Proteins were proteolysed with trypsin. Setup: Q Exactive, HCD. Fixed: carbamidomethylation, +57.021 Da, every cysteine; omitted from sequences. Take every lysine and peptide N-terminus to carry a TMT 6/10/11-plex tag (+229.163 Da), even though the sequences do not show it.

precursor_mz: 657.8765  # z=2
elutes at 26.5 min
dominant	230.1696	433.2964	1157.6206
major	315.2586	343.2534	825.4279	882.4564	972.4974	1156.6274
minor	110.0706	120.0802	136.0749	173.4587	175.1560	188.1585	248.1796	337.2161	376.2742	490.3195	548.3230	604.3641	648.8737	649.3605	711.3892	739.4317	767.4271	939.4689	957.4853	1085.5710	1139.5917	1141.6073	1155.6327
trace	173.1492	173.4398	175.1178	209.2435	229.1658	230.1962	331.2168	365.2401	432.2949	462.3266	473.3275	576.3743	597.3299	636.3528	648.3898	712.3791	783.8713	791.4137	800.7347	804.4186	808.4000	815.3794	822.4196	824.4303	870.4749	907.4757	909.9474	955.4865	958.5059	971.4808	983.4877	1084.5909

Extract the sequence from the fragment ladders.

A neutral mass of 1313.738 Da follows from the precursor at m/z 657.8765 with charge 2+.

Beginning at water plus a proton (19.018), read the y ions from the C-terminus:
y1 376.2742: +357.2564 = K(+229.16)
y2 433.2964: +57.0222 = G
y3 548.3230: +115.0266 = D
y4 711.3892: +163.0662 = Y
y5 825.4279: +114.0387 = N
y6 972.4974: +147.0695 = F
Last y ion to MH+: 342.25 = L/I with the terminal +229.16

Reading from the N-terminal end, the b series starts at a proton (1.007):
b1 343.2534: +342.2461 = L/I with the terminal +229.16
b2 490.3195: +147.0661 = F
b3 604.3641: +114.0446 = N
b4 767.4271: +163.0630 = Y
b5 882.4564: +115.0293 = D
b6 939.4689: +57.0125 = G
From the last b ion to the whole peptide (MH+ - H2O): 357.27 = K(+229.16)

IFNYDGK matches; calculated mass 1313.739 Da. These steps cannot tell L from I.

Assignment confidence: 99%
Peak labels:
230.1696 → intact tag
433.2964 → y(2)
972.4974 → y(6)
882.4564 → b(5)
343.2534 → b(1)
315.2586 → a(1)
825.4279 → y(5)
376.2742 → y(1)
604.3641 → b(3)
490.3195 → b(2)
548.3230 → y(3)
649.3605 → prec-17^2
711.3892 → y(4)
120.0802 → immonium F
767.4271 → b(4)
136.0749 → immonium Y
648.8737 → prec-18^2
939.4689 → b(6)
739.4317 → a(4)
462.3266 → a(2)
808.4000 → y(5)-17
576.3743 → a(3)